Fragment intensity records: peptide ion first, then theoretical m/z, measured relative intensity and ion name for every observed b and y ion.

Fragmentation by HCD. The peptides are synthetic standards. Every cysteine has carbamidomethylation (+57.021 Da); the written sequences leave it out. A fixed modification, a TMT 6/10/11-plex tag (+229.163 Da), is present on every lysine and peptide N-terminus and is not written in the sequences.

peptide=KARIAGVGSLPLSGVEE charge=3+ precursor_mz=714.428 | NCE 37
	148.060 | 8 [y1]
	277.103 | 6 [y2]
	407.787 | 1 [b3 2+]
	499.847 | 1 [b5 2+]
	528.358 | 2 [b6 2+]
	577.892 | 3 [b7 2+]
	587.428 | 2 [b1]
	606.403 | 7 [b8 2+]
	649.919 | 78 [b9 2+]
	706.461 | 100 [b10 2+]
	730.362 | 2 [y7]
	754.987 | 16 [b11 2+]
	811.530 | 16 [b12 2+]
	855.046 | 14 [b13 2+]
	883.556 | 26 [b14 2+]
	933.090 | 2 [b15 2+]
	1298.831 | 2 [b9]
	1411.915 | 3 [b10]

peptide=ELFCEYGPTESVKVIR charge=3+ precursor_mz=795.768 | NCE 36
	175.119 | 80 [y1]
	288.203 | 9 [y2]
	359.213 | 78 [b1]
	372.768 | 5 [y4 2+]
	387.271 | 10 [y3]
	422.303 | 5 [y5 2+]
	465.819 | 44 [y6 2+]
	472.297 | 63 [b2]
	530.340 | 7 [y7 2+]
	580.864 | 2 [y8 2+]
	619.365 | 64 [b3]
	629.390 | 47 [y9 2+]
	657.901 | 52 [y10 2+]
	739.432 | 49 [y11 2+]
	744.529 | 10 [y4]
	779.396 | 42 [b4]
	803.954 | 15 [y12 2+]
	843.598 | 7 [y5]
	883.969 | 23 [y13 2+]
	908.439 | 100 [b5]
	930.630 | 23 [y6]
	957.503 | 24 [y14 2+]
	1000.016 | 16 [b13 2+]
	1014.045 | 24 [y15 2+]
	1049.550 | 15 [b14 2+]
	1059.672 | 14 [y7]
	1071.502 | 36 [b6]
	1106.092 | 27 [b15 2+]
	1128.523 | 42 [b7]
	1160.720 | 15 [y8]
	1257.773 | 33 [y9]
	1314.794 | 47 [y10]
	1326.624 | 2 [b9]
	1455.666 | 5 [b10]
	1477.858 | 17 [y11]
	1542.698 | 2 [b11]
	1606.900 | 7 [y12]
	1641.767 | 2 [b12]
	1766.931 | 6 [y13]
	1913.999 | 2 [y14]

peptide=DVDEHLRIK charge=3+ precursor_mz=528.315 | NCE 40
	323.234 | 4 [y3 2+]
	345.197 | 32 [b1]
	376.276 | 69 [y1]
	379.776 | 9 [y4 2+]
	413.201 | 31 [b5 2+]
	444.266 | 14 [b2]
	448.306 | 36 [y5 2+]
	469.743 | 5 [b6 2+]
	489.360 | 55 [y2]
	512.827 | 60 [y6 2+]
	547.793 | 13 [b7 2+]
	559.292 | 100 [b3]
	570.340 | 4 [y7 2+]
	619.875 | 31 [y8 2+]
	688.335 | 78 [b4]
	825.394 | 13 [b5]
	938.478 | 6 [b6]

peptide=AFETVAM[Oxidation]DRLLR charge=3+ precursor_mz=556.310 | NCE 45
	175.119 | 100 [y1]
	279.198 | 31 [y4 2+]
	288.203 | 14 [y2]
	301.207 | 55 [b1]
	336.711 | 9 [y5 2+]
	401.287 | 27 [y3]
	448.276 | 53 [b2]
	557.388 | 8 [y4]
	577.318 | 92 [b3]
	678.366 | 56 [b4]
	777.434 | 12 [b5]
	848.472 | 8 [b6]